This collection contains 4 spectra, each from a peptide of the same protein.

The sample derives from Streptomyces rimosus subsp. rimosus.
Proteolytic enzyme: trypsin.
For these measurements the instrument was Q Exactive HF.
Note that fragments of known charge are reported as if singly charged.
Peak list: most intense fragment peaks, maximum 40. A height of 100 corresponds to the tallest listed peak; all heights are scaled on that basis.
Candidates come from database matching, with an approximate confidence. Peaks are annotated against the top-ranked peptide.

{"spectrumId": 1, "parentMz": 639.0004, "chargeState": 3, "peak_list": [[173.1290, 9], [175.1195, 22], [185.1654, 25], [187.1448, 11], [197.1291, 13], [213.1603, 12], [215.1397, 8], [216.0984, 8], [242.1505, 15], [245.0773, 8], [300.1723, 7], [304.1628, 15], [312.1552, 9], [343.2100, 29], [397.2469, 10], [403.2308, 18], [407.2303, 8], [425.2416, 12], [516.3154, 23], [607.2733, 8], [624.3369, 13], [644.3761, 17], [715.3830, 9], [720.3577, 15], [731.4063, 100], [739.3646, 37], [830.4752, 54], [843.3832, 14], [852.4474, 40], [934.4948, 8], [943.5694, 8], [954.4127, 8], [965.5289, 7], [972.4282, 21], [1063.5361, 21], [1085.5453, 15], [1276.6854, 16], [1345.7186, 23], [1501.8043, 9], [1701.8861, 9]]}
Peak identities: 175.12 = y1 +R | 304.16 = y2 +E | 403.23 = y3 +V | 516.32 = y4 +L | 644.38 = y5 +Q | 731.41 = y6 +S | 830.48 = y7 +V | 242.15 = b2 +LQ | 843.38 = b8 | 972.43 = b9 +E | 407.23 = y7-NH3^2 | 954.41 = b9-H2O | 185.17 = LV-CO internal | 213.16 = LV internal | 216.10 = SQ internal | 245.08 = DE internal
First choice: LQAEQGTDELVSQLVER [probable]

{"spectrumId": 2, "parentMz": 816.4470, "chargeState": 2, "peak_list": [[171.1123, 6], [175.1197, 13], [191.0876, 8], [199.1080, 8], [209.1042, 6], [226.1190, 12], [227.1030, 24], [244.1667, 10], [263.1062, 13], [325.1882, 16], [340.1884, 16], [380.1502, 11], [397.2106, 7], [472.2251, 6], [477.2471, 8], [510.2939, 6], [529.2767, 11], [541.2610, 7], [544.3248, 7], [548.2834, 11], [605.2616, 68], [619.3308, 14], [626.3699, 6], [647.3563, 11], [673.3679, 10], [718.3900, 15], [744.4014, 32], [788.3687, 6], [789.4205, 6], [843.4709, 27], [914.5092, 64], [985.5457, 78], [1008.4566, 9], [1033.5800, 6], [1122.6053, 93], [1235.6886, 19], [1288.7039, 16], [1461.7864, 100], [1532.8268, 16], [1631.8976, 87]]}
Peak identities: 175.12 = y1 +R | 544.32 = y5 | 673.37 = y6 +E | 744.40 = y7 +A | 843.47 = y8 +V | 914.51 = y9 +A | 985.55 = y10 +A | 1122.61 = y11 +H | 1235.69 = y12 +L | 1461.79 = y14 +PE | 1532.83 = y15 +A | 171.11 = b2 +VA | 397.21 = b4 +PE | 510.29 = b5 +L | 647.36 = b6 +H | 718.39 = b7 +A | 789.42 = b8 +A | 1631.90 = prec | 199.11 = PE-CO internal | 209.10 = HA internal | 227.10 = PE internal | 340.19 = PEL internal | 477.25 = PELH internal | 548.28 = PELHA internal
First choice: VAPELHAAVAEQVAAR [confident]

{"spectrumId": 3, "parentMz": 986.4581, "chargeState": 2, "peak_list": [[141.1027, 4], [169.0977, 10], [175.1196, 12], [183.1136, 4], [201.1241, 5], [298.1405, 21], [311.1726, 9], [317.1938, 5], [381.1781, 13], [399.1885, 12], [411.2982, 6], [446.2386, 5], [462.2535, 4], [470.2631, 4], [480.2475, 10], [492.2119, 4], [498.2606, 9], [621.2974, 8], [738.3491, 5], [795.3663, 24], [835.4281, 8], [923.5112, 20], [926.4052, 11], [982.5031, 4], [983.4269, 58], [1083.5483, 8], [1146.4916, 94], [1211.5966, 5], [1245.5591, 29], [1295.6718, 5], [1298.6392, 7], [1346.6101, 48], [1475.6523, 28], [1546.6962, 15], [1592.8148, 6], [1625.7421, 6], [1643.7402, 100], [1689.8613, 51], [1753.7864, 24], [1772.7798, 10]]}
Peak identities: 175.12 = y1 +R | 317.19 = y3 +AA | 446.24 = y4 +E | 738.35 = y6 +YE | 795.37 = y7 +G | 926.41 = y8 +M | 983.43 = y9 +G | 492.21 = y9^2 | 1146.49 = y10 +Y | 1245.56 = y11 +V | 1346.61 = y12 +T | 1475.65 = y13 +E | 1546.70 = y14 +A | 1643.74 = y15 +P | 201.12 = b2 +LS | 1625.74 = y15-H2O | 1753.79 = y16-H2O | 183.11 = b2-H2O | 311.17 = b3-H2O | 480.25 = b5-NH3 | 141.10 = PA-CO internal | 169.10 = PA internal | 298.14 = PAE internal | 399.19 = PAET internal | 498.26 = PAETV internal
First choice: LSQPAETVYGMGYEEAAR [confident]

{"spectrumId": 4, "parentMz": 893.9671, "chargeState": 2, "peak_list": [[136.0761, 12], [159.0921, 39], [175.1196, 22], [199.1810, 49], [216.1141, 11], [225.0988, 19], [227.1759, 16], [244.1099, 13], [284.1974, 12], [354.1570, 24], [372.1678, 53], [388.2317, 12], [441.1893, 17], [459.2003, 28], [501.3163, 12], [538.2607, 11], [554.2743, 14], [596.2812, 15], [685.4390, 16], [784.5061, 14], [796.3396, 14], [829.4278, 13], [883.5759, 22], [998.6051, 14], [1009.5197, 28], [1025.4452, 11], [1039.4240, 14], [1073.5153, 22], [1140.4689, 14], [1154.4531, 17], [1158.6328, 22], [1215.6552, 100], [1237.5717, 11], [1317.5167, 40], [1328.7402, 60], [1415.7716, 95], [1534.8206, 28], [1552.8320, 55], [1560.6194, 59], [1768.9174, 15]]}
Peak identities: 175.12 = y1 +R | 388.23 = y3 +VN | 501.32 = y4 +I | 685.44 = y6 +AL | 784.51 = y7 +V | 883.58 = y8 +V | 998.61 = y9 +D | 1158.63 = y10 +C[+57.0215] | 1215.66 = y11 +G | 1328.74 = y12 +L | 1415.77 = y13 +S | 1552.83 = y14 +H | 372.17 = b3 +AYH | 459.20 = b4 +S | 1534.82 = y14-H2O | 354.16 = b3-H2O | 441.19 = b4-H2O | 554.27 = b5-H2O | 199.18 = LI-CO internal | 225.10 = HS internal | 227.18 = LI internal | 284.20 = VAL internal | 136.08 = immonium Y
First choice: AYHSLGC[+57.0215]DVVALIVNR [confident]

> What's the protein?
Phosphate acetyltransferase (pta, A0ABY3YY03).

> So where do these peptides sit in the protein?
LSQPAETVYGMGYEEAAR (58-75), LQAEQGTDELVSQLVER (76-92), AYHSLGCDVVALIVNR (157-172), VAPELHAAVAEQVAAR (173-188).

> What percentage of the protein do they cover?
67 of 699 residues; coverage 10%.